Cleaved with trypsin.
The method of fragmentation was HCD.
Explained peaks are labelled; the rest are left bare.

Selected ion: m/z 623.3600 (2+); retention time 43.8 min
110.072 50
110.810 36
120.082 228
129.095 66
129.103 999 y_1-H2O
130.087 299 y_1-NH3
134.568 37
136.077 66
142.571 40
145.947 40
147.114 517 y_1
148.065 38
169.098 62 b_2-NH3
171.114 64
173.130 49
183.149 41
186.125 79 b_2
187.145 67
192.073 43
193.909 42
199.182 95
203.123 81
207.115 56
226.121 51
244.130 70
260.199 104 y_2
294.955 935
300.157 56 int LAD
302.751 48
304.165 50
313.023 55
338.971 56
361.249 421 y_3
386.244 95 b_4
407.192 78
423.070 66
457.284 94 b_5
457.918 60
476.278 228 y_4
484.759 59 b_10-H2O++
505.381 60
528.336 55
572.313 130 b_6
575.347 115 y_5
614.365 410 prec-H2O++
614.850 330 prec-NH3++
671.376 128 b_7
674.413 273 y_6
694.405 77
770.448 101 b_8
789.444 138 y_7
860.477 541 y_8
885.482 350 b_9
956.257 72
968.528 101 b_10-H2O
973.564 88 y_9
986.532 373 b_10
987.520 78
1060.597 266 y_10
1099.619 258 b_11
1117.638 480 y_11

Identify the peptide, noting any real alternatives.
KGSLADVVDTLK
Match probability: 99%

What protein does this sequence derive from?
Transcription factor SOX-5 (SOX5, P35711), residues 136 to 147; the same sequence is also encoded elsewhere (other genes: 1).

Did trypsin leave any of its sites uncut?
n = 1; after K1.

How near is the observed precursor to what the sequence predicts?
Error in ppm: +6.3 (calculated m/z 623.3561).

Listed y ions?
y1, y2, y3, y4, y5, y6, y7, y8, y9, y10 and y11.